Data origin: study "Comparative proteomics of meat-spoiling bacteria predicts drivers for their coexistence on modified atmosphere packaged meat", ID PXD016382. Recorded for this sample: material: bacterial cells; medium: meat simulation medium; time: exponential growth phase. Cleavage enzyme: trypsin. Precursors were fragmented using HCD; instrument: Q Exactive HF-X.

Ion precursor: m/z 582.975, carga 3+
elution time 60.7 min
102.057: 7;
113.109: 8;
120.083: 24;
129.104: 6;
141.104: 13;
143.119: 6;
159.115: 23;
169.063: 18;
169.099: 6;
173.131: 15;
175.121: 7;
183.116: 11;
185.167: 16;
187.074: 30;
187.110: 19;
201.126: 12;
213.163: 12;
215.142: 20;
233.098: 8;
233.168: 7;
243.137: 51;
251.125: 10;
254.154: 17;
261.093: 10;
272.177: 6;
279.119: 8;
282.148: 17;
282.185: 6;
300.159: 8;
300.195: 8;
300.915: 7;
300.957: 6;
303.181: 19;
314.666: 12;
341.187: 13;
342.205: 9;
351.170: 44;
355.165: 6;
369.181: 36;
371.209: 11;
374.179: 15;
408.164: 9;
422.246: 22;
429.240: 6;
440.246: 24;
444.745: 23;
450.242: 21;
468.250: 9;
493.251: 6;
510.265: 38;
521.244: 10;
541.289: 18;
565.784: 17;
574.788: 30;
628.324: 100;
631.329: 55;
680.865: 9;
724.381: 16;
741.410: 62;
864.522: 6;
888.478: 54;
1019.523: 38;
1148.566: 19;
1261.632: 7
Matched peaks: a1 102.057; immonium F 120.083; internal SV-CO 159.115; b2-H2O 169.063; internal SV-H2O 169.099; internal LS-CO 173.131; y1 175.121; internal LS-H2O 183.116; internal VL-CO 185.167; b2 187.074; internal SV 187.110; internal LS 201.126; internal VL 213.163; internal LE-CO 215.142; internal EM-CO 233.098; internal LE 243.137; internal MF-CO 251.125; internal EM 261.093; internal MF 279.119; b3-H2O 282.148; internal LSV-H2O 282.185; b3 300.159; internal LSV 300.195; y3 303.181; y6++ 314.666; internal VLE 342.205; b4-H2O 369.181; y7++ 371.209; internal LEM 374.179; internal EMF 408.164; internal SVLE 429.240; y4 440.246; y8++ 444.745; b5-H2O 468.250; y9++ 510.265; y5 541.289; y10-H2O++ 565.784; y10++ 574.788; y6 628.324; y11++ 631.329; y12++ 680.865; y13++ 724.381; y7 741.410; y8 888.478; y9 1019.523; y10 1148.566
ID: EGLSVLEMFISTHGAR
Estimated confidence: confident
Chemical formula: C76H123N21O24S | Monoisotopic mass: 1745.8771 Da | Share of listed intensity explained: 82% | Backbone bonds with an ion: 13 of 15 | From protein: DNA-directed RNA polymerase subunit beta' (rpoC, A0AAW9JXY1) | Location: 776-791 | Observed mass: 1745.903 Da